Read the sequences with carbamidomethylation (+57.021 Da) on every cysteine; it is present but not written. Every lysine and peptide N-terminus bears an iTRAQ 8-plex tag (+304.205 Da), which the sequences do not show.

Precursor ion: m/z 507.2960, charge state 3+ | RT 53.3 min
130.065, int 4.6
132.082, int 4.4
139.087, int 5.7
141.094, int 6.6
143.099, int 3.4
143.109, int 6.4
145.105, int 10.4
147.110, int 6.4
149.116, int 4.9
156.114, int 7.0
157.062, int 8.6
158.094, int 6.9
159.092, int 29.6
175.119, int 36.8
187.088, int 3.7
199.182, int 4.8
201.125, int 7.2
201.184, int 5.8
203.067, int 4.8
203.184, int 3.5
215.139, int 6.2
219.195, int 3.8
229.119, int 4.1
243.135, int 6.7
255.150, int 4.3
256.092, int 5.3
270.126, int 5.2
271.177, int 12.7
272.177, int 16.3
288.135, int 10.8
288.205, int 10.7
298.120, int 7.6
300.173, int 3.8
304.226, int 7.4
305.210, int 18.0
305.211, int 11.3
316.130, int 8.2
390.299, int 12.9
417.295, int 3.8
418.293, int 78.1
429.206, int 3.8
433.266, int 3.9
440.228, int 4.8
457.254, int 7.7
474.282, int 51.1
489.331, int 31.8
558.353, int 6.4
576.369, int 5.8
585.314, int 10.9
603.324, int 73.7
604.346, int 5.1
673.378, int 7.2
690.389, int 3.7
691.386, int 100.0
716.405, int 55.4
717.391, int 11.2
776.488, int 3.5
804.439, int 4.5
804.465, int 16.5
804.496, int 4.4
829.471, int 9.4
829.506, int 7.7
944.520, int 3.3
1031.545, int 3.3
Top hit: LASDLLEWIR
How sure: 99%
Modifications: only the fixed ones; Elemental formula: C63[13C]7H114N17[15N]O19; Precursor error: -3.4 ppm; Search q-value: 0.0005
What each peak is:
y_1-17 158.09
imm. W 159.09
y_1 175.12
internal DL-28 201.13
internal SD 203.07
internal LE-28 215.14
internal DL 229.12
internal LE 243.14
y_2-17 271.18
internal EW-28 288.14
y_2 288.21
internal EW-18 298.12
whole tag 305.21
internal EW 316.13
a_1 390.30
b_1 418.29
y_3-17 457.25
y_3 474.28
b_2 489.33
b_3-18 558.35
b_3 576.37
y_4-18 585.31
y_4 603.32
b_4-18 673.38
b_4 691.39
y_5 716.41
b_5 804.47
y_6 829.51
y_7 944.52
y_8 1031.55

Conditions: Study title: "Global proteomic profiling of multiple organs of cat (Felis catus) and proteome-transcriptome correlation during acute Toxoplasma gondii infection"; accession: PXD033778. The sample was sourced from Felis catus. Peptides were generated by digestion with trypsin. Recorded on TripleTOF 5600.